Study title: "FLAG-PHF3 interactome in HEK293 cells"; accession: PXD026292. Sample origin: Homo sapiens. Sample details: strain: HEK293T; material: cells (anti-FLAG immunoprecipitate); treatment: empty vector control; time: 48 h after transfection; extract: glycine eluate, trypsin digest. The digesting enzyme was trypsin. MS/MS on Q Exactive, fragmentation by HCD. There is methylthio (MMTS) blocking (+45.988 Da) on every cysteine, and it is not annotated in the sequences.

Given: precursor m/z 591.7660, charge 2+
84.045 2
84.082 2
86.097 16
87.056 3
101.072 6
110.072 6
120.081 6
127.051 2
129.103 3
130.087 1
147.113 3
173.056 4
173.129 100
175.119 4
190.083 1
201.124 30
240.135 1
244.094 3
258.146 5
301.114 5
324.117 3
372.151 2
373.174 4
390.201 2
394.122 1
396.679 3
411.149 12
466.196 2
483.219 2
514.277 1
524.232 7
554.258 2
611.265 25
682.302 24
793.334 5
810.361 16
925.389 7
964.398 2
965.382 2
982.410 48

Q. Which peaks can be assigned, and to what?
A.
175.119 → y1+ +R
324.117 → y2+ +C
411.149 → y3+ +S
524.232 → y4+ +I
611.265 → y5+ +S
682.302 → y6+ +A
810.361 → y7+ +Q
925.389 → y8+ +D
982.410 → y9+ +G
201.124 → b2+ +SL
258.146 → b3+ +G
373.174 → b4+ +D
394.122 → y3-NH3+
793.334 → y7-NH3+
396.679 → y7-H2O++
964.398 → y9-H2O+
965.382 → y9-NH3+
240.135 → b3-H2O+
483.219 → b5-H2O+
554.258 → b6-H2O+
173.129 → a2+
173.056 → int. GD
244.094 → int. DQ
301.114 → int. GDQ
372.151 → int. GDQA
84.045 → immonium Q-NH3
86.097 → immonium L/I
101.072 → immonium Q

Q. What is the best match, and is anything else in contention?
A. SLGDQASISCR
Reliability: 99%

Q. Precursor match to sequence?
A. Using the theoretical m/z of 591.7657, one obtains an error of +0.5 ppm.

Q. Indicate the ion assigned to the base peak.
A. Identity of m/z 173.129: a2+ - the first 2 residues (SL), charge 1+, minus CO.

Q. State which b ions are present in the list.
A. b2, b3 and b4.